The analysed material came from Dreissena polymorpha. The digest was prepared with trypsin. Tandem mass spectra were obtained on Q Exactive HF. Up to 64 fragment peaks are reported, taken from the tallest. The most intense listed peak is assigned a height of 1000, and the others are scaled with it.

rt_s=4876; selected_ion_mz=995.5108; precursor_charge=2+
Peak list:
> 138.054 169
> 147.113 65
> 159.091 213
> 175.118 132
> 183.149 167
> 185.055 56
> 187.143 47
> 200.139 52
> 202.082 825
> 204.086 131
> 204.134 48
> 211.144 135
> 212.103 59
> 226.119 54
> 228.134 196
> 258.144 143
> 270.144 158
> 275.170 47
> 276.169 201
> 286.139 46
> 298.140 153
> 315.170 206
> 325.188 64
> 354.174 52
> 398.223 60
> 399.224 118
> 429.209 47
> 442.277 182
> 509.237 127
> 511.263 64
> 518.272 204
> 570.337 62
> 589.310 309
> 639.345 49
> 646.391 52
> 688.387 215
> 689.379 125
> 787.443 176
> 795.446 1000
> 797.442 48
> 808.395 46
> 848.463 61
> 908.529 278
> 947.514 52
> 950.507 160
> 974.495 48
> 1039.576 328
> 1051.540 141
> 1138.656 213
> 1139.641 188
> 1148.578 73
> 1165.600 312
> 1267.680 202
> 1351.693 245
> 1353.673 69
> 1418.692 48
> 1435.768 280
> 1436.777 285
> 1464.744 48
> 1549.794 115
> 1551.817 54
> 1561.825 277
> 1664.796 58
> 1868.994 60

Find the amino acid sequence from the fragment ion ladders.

Neutral mass 1989.007 Da (precursor m/z 995.5108, 2+).

y series | from C-terminus | start H2O + H+ (19.018):
y1 147.113: +128.095 = K
y2 275.170: +128.057 = Q
y4 518.272: +243.102 = a gap that fits D + K, or D + Q, or E + N, or G + W (order open)
y5 589.310: +71.038 = A
y6 688.387: +99.077 = V
y7 787.443: +99.056 = V
y8 950.507: +163.064 = Y
y9 1051.540: +101.033 = T
y10 1165.600: +114.060 = N
y11 1351.693: +186.093 = W
y13 1561.825: +210.132 = a gap that fits L/I + P (order open)
Remaining mass between the last y ion and MH+: 428.19 = a gap of unknown composition

Series: b; read from: N-terminus; start: a proton (1.007):
b2 202.082: +201.075 = a gap that fits N + S (order open)
b3 315.170: +113.088 = L/I
b4 429.209: +114.039 = N
b6 639.345: +210.136 = a gap that fits L/I + P (order open)

What the steps support is [201.075 Da]LN[210.136 Da]WNTYVVA[243.102 Da]QK; they leave the rest open. Any L could be I.

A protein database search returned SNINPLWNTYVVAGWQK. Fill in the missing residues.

201.075 = SN (calculated 201.075)
210.136 = PL (calculated 210.137)
243.102 = GW (calculated 243.101)
Its calculated mass is 1989.011 Da, and the precursor gives 1989.007.

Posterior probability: 0.99
Peak labels: y1 (147.113), y2 (275.170), y4 (518.272), y5 (589.310), y6 (688.387), y7 (787.443), y8 (950.507), y9 (1051.540), y10 (1165.600), y11 (1351.693), y12 (1464.744), y13 (1561.825), b2 (202.082), b3 (315.170), b4 (429.209), b6 (639.345), y2-NH3 (258.144), y10-NH3 (1148.578), b2-NH3 (185.055), b3-NH3 (298.140), b5-NH3 (509.237), b7-NH3 (808.395), internal-PL-CO (183.149), internal-NI-CO (200.139), internal-PL (211.144), internal-NP (212.103), internal-NI (228.134), internal-INP (325.188), internal-NPLW (511.263), W immonium (159.091)